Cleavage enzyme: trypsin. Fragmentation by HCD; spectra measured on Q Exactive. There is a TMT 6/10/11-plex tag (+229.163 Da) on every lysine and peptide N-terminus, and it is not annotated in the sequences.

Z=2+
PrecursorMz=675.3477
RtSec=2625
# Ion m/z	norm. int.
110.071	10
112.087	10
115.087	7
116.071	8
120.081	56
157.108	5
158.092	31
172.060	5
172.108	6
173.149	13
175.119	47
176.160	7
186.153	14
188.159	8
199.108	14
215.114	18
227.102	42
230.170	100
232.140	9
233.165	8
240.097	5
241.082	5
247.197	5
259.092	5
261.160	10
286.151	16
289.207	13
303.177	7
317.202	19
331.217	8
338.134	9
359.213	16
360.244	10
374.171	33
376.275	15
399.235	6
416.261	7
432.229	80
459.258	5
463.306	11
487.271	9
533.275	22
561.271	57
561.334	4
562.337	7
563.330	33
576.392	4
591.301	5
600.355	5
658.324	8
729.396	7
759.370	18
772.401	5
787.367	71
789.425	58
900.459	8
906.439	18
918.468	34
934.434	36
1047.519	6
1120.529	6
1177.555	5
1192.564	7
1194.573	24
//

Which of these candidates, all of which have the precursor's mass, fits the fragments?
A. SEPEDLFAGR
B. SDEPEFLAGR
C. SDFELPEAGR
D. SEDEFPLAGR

SDEPEFLAGR, candidate B. The b and y ion matches total 8 for A, 14 for B, 7 for C and 9 for D.

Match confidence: confident, 99%
Ions assigned: immonium R-17 (112.09); immonium F (120.08); y1-18 (157.11); y1-17 (158.09); y1 (175.12); EP-28 internal (199.11); y2-17 (215.11); EP internal (227.10); cleaved tag (230.17); y2 (232.14); FL-28 internal (233.17); FL internal (261.16); y3-17 (286.15); a1 (289.21); y3 (303.18); b1 (317.20); PEF internal (374.17); y4-17 (399.24); y4 (416.26); b2 (432.23); a3 (533.28); b3 (561.27); y5 (563.33); b4 (658.32); a5 (759.37); y7-17 (772.40); b5 (787.37); y7 (789.43); y8-18 (900.46); a6 (906.44); y8 (918.47); b6 (934.43); b7 (1047.52)